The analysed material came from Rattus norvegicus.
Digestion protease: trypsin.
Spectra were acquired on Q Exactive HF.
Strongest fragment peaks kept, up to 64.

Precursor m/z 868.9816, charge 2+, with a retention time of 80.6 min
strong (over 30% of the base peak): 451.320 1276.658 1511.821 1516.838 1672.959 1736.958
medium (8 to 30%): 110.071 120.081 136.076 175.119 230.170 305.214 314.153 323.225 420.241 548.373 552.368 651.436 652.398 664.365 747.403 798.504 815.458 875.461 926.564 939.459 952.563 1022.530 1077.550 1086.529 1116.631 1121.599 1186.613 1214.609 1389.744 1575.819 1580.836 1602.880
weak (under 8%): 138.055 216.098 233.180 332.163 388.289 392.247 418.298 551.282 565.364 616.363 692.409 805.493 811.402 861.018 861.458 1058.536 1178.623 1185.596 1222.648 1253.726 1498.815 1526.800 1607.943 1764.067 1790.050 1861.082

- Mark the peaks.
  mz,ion
451.320,y(1)
552.368,y(2)
651.436,y(3)
798.504,y(4)
926.564,y(5)
420.241,b(1)
551.282,b(2)
664.365,b(3)
811.402,b(4)
939.459,b(5)
1086.529,b(6)
1185.596,b(7)
1253.726,y(8)-CH4SO
747.403,b(4)-CH4SO
875.461,b(5)-CH4SO
1022.530,b(6)-CH4SO
1121.599,b(7)-CH4SO
1222.648,b(8)-CH4SO
392.247,a(1)
1058.536,a(6)
1736.958,p
120.081,imm(F)
305.214,cleaved tag

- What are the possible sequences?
  [TMTpro]-DMLM[Oxidation]QFVTK[TMTpro], very high, 99%